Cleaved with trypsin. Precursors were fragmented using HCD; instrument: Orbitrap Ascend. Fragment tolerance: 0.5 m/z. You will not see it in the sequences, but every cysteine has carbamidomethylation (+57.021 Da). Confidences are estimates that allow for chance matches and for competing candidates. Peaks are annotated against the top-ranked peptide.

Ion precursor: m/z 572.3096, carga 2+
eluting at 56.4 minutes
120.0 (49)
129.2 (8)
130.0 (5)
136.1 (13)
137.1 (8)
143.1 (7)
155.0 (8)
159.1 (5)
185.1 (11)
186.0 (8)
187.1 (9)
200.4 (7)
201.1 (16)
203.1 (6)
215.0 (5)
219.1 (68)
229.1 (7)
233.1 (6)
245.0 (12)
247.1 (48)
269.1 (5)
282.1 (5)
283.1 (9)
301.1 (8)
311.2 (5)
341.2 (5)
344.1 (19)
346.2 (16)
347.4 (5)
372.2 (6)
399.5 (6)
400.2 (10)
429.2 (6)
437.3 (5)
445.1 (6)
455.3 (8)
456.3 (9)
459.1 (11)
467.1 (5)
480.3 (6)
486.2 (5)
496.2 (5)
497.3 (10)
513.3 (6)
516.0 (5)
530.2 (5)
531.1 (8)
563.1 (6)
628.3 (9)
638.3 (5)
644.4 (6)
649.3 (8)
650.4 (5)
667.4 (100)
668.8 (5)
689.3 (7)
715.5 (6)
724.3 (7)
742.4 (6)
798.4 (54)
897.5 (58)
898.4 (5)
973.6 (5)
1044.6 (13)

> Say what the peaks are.
155.0 -> y1 | 456.3 -> y4 | 667.4 -> y6 | 798.4 -> y7 | 400.2 -> y7^2+ | 897.5 -> y8 | 1044.6 -> y9 | 247.1 -> b2 | 346.2 -> b3 | 229.1 -> b2-18 | 219.1 -> a2 | 120.0 -> imm F | 898.4 -> y8 M+1

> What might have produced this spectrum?
VFVMPNGMLK(+8.01)
Confidence in the match: high, 99%